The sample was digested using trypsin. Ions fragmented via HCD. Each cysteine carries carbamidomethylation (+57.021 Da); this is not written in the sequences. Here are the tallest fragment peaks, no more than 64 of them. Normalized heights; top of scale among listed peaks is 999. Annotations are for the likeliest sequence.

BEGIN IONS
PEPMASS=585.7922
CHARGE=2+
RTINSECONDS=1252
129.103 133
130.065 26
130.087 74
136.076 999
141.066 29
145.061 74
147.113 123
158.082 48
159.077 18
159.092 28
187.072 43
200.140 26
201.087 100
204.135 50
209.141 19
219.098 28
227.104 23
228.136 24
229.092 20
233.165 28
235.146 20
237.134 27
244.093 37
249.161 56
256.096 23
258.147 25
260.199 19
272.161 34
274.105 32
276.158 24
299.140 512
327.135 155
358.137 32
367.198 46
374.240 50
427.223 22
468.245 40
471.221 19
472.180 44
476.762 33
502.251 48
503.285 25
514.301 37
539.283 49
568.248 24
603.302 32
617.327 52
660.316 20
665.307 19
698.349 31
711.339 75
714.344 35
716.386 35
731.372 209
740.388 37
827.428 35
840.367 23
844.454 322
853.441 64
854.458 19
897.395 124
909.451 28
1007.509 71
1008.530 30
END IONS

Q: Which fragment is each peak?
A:
147.113,y1 +K
260.199,y2 +I
374.240,y3 +N
503.285,y4 +E
617.327,y5 +N
731.372,y6 +N
844.454,y7 +I
1007.509,y8 +Y
327.135,b2 +YY
129.103,y1-H2O
130.087,y1-NH3
714.344,y6-NH3
827.428,y7-NH3
299.140,a2
200.140,IN-CO internal
228.136,IN internal
229.092,NN internal
244.093,NE internal
358.137,NNE internal
471.221,INNE internal
472.180,NNEN internal
136.076,Imm-Y

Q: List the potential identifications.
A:
1. YYINNENIK - 90%

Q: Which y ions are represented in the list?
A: y1, y2, y3, y4, y5, y6, y7 and y8.

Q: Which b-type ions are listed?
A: b2.